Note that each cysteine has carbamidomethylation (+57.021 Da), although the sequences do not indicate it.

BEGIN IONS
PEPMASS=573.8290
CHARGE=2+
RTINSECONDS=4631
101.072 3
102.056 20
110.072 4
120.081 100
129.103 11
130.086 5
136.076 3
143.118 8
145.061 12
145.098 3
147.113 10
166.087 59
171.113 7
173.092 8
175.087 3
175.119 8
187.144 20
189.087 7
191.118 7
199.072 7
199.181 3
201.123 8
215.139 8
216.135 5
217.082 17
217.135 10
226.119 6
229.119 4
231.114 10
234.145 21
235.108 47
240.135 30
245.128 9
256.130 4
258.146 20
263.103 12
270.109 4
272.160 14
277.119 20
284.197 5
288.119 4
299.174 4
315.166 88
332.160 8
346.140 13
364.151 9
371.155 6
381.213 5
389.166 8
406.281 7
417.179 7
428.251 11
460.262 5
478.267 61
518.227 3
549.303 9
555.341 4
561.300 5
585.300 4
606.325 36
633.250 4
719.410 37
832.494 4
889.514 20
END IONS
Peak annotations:
- y1, 147.113
- y2, 234.145
- y3, 381.213
- y4, 478.267
- y5, 549.303
- y6, 606.325
- y7, 719.410
- y8, 832.494
- y9, 889.514
- b1, 145.061
- b2, 258.146
- b3, 315.166
- b4, 428.251
- y1-H2O, 129.103
- y1-NH3, 130.086
- y2-H2O, 216.135
- b2-H2O, 240.135
- int(IG-CO), 143.118
- int(IG), 171.113
- int(PF-CO), 217.135
- int(GAP), 226.119
- int(FS), 235.108
- int(PF), 245.128
- int(IGI), 284.197
- int(PFS), 332.160
- F immonium, 120.081
Peptide call: [+43.0058]-TIGIIGAPFSK, almost certain, 99%
Calculated mass: 1145.6445 Da | Precursor error: -0.9 ppm | Measured neutral mass: 1145.643 Da

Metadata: Source species: Homo sapiens. Sample conditions: material: liver tissue; method: LC-MS/MS, Q Exactive HF. Cleavage enzyme: trypsin. Fragmentation was carried out by HCD.